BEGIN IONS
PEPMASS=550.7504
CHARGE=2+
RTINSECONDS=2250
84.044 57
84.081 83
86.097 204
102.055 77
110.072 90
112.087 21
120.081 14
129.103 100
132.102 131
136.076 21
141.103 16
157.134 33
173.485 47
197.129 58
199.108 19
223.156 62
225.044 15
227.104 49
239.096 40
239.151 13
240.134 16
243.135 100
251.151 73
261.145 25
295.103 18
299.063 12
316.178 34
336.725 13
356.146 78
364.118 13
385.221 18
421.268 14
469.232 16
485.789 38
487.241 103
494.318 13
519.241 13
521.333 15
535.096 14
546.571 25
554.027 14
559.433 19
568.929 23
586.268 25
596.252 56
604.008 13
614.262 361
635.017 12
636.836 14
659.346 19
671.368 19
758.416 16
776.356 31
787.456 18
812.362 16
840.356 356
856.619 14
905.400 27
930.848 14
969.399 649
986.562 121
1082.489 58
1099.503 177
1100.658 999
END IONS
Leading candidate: HIM(+15.99)SEPEEI [95%]
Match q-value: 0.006; Source protein: Cleavage and polyadenylation specificity factor subunit 3 (CPSF3, Q9UKF6); Organism: Homo sapiens; Stretches of unproven order: H1-I2, M3-E5, P6-E7
Assignments:
ion	m/z
imm. E-H2O	84.04
imm. L/I	86.10
imm. E	102.06
imm. H	110.07
y(1)+	132.10
int. EP-CO	199.11
a(2)+	223.16
int. EP	227.10
y(2)-H2O+	243.14
b(2)+	251.15
y(2)+	261.15
int. EPE	356.15
int. M(+15.99)SE	364.12
y(4)-H2O+	469.23
y(4)+	487.24
a(5)+	586.27
b(5)-H2O+	596.25
b(5)+	614.26
b(7)-CH4SO+	776.36
a(7)+	812.36
b(7)+	840.36
b(8)-CH4SO+	905.40
b(8)+	969.40

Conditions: Sample organism: Homo sapiens. Recorded for this sample: run type: fraction series; strain: SK-N-MC expressing HLA-A*02:01; material: cells; health: Ewing sarcoma; treatment: untreated; extract: HLA class I peptides (bb7.2 immunoprecipitation); fraction: 7. These peptides were analyzed without prior protease digestion. Instrument: Orbitrap Fusion.